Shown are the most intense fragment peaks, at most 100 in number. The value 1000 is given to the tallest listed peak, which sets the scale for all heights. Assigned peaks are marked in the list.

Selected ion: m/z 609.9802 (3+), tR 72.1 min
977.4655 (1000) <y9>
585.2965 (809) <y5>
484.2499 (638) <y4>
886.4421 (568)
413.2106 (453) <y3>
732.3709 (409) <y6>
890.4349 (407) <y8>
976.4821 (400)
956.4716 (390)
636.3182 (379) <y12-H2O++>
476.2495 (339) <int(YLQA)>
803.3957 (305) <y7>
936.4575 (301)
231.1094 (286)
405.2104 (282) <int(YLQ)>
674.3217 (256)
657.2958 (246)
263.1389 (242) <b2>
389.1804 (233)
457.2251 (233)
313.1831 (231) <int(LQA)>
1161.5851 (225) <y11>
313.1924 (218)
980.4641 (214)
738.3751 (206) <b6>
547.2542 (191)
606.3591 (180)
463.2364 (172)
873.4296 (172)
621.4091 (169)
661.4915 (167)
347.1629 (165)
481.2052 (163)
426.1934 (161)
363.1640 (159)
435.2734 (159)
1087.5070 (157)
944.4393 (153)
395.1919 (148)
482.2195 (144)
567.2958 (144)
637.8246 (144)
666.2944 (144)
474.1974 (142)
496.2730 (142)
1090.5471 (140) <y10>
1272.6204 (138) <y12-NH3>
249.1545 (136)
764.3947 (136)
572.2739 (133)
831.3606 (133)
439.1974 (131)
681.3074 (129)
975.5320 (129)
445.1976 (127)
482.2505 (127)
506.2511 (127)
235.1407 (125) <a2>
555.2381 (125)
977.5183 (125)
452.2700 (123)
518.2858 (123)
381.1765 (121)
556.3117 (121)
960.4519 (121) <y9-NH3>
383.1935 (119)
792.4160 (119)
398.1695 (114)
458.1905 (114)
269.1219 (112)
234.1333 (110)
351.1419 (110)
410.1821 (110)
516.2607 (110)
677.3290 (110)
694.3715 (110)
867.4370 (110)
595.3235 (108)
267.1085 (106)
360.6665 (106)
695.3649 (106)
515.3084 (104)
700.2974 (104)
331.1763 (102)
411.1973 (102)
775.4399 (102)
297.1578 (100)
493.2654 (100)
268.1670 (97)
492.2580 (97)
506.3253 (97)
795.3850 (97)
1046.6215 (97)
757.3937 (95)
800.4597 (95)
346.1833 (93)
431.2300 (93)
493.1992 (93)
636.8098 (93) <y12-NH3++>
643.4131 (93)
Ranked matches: {"YVYLQAISSAFTAHEK": 0.99}
Molecular formula: C85H126N20O25; Calculated monoisotopic mass: 1826.9203 Da; Mass error: -0.8 ppm; Cleavages seen: 10 of 15; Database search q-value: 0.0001; Neutral mass: 1826.919 Da; Order taken from the database: Y1-V2, Y3-Q5, H14-K16

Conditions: The proteins underwent trypsin digestion. Spectra were acquired on timsTOF Pro.